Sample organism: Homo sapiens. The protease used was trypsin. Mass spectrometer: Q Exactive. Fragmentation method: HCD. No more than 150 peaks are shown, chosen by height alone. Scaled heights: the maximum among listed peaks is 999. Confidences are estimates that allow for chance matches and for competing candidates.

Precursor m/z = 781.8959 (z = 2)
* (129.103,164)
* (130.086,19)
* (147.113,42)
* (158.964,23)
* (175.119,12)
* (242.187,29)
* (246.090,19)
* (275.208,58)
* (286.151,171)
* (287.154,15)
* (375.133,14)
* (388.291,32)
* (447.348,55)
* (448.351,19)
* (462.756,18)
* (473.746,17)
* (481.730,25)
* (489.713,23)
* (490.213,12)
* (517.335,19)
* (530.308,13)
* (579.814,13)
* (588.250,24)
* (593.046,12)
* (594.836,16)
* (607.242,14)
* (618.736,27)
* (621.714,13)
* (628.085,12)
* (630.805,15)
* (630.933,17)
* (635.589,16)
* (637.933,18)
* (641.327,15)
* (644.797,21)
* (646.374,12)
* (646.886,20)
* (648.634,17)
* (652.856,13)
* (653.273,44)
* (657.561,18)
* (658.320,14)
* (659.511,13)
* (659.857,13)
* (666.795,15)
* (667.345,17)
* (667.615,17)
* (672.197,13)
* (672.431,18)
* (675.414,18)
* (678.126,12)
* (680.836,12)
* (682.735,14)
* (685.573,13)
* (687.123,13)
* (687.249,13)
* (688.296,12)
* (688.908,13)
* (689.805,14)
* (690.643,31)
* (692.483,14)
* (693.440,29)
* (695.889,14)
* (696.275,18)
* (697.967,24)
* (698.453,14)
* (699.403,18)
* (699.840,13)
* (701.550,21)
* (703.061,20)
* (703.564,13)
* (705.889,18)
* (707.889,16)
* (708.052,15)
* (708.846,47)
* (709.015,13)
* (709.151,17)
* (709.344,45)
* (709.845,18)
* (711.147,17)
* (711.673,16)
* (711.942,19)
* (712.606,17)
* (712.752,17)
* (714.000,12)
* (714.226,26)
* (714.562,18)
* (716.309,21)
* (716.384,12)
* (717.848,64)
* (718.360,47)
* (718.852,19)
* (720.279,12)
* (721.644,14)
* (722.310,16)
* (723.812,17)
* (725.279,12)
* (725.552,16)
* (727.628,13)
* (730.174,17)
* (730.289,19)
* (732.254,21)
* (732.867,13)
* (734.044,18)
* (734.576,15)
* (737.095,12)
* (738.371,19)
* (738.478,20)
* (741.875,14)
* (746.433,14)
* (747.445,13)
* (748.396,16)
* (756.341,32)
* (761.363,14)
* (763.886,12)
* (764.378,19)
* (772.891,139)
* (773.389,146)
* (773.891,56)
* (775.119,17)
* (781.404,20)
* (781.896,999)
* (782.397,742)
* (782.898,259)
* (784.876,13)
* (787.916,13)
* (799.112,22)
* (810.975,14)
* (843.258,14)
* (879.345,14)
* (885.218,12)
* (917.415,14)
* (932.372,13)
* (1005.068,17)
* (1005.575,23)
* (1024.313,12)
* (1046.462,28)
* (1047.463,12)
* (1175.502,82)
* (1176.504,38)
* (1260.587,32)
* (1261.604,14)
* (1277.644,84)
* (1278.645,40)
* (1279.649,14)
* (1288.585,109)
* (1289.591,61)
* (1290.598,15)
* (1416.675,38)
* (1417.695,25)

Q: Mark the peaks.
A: 129.103 y1-H2O, 130.086 y1-NH3, 147.113 y1, 275.208 y2, 286.151 b2, 287.154 b2 M+1, 375.133 internal MNE, 388.291 y3, 517.335 y4, 588.250 b9++, 644.797 b10++, 646.374 y5, 699.840 b11-H2O++, 708.846 b11++, 709.344 b11++ M+1, 709.845 b11++ M+2, 772.891 parent-H2O++, 773.389 parent-NH3++, 773.891 parent-NH3++ M+1, 781.896 parent++, 782.397 parent++ M+1, 782.898 parent++ M+2, 917.415 b7, 1046.462 b8, 1047.463 b8 M+1, 1175.502 b9, 1176.504 b9 M+1, 1260.587 a10, 1277.644 y10, 1278.645 y10 M+1, 1279.649 y10 M+2, 1288.585 b10, 1289.591 b10 M+1, 1290.598 b10 M+2, 1416.675 b11

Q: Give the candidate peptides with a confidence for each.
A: ERMNEEKEELKK
Probability correct: 0.98

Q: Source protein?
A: TNFAIP3-interacting protein 1 (TNIP1, Q15025), residues 481 to 492.